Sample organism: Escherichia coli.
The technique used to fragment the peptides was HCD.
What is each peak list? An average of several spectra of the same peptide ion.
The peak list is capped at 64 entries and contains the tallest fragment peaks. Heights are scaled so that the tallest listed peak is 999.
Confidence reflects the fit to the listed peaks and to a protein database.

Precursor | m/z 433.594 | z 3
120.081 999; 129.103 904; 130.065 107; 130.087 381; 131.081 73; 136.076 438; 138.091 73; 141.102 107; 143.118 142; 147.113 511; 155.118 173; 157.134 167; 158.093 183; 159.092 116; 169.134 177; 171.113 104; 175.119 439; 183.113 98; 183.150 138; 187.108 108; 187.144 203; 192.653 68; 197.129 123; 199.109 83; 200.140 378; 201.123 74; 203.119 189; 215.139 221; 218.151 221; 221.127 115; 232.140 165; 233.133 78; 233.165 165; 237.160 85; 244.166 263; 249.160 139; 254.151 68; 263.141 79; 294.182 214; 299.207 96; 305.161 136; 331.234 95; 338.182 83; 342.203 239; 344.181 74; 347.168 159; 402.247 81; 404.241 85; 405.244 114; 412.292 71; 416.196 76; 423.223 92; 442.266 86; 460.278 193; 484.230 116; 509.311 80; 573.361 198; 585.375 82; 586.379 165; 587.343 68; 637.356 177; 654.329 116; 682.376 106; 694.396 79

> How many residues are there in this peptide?
A total of 12 residues.

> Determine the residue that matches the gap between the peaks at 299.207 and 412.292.
The gap comes to 113.085. The residue that fits is leucine or isoleucine (L/I), residue mass 113.084.

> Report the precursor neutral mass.
1297.760 Da, calculated as (m/z − 1.00728) × 3.

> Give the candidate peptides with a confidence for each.
- KVAINEAIELAK	0.99

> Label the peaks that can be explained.
147.113 (y1), 218.151 (y2), 331.234 (y3), 460.278 (y4), 573.361 (y5), 299.207 (b3), 412.292 (b4), 129.103 (y1-H2O), 130.087 (y1-NH3), 200.140 (y2-H2O), 201.123 (y2-NH3), 442.266 (y4-H2O), 141.102 (b3-H2O++), 509.311 (b5-NH3)

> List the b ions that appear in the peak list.
b3 and b4.